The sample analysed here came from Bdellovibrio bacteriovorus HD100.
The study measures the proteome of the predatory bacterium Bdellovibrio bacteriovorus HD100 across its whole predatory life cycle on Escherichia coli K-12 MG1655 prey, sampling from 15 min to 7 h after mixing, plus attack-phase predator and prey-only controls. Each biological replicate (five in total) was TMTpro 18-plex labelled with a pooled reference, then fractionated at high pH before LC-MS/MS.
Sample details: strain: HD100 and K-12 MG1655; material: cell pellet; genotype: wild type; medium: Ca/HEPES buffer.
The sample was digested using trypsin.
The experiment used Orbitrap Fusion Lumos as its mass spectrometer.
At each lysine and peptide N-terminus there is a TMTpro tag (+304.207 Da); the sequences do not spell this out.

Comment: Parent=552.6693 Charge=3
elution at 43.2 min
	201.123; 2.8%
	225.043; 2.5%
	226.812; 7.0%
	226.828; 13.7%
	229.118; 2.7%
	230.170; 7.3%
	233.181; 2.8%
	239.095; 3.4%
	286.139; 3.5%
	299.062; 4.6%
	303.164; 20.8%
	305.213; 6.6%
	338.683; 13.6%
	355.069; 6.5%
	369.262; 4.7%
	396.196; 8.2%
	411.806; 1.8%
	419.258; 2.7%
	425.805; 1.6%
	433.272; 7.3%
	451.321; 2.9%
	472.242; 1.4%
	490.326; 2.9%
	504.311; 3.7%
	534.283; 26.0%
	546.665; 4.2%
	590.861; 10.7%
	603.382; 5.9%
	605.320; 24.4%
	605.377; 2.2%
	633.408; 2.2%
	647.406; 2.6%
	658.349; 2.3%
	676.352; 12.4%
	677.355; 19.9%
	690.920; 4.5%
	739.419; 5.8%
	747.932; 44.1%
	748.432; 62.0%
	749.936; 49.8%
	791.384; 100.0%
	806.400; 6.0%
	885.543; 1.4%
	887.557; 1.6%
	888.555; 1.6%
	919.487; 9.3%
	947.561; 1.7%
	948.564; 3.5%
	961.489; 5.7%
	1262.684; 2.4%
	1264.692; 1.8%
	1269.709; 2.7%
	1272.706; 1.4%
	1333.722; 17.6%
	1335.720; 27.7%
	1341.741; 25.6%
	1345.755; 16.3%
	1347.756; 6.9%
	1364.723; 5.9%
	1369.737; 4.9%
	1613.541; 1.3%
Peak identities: 305.21 (whole tag), 369.26 (b1 2+), 425.81 (b2 2+), 490.33 (b3 2+), 546.67 (parent-H2O 3+), 590.86 (b6 2+), 647.41 (b7 2+), 677.36 (y7), 690.92 (b8 2+), 806.40 (y8), 919.49 (y9)
Top hit: KIEGGSLSTR (confidence 0.90)
Modifications: only the fixed ones
Elemental formula: C59[13C]14H128N16[15N]4O22
Calculated mass: 1654.9863 Da
Precursor error: -0.1 ppm
Share of listed intensity explained: 11%
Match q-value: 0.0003
Protein match: histidine kinase (ragB, Q6MHZ1)
Taxon: Bdellovibrio bacteriovorus
Measured neutral mass: 1654.986 Da
Order not fixed by the main ion series: G4-S6, T9-R10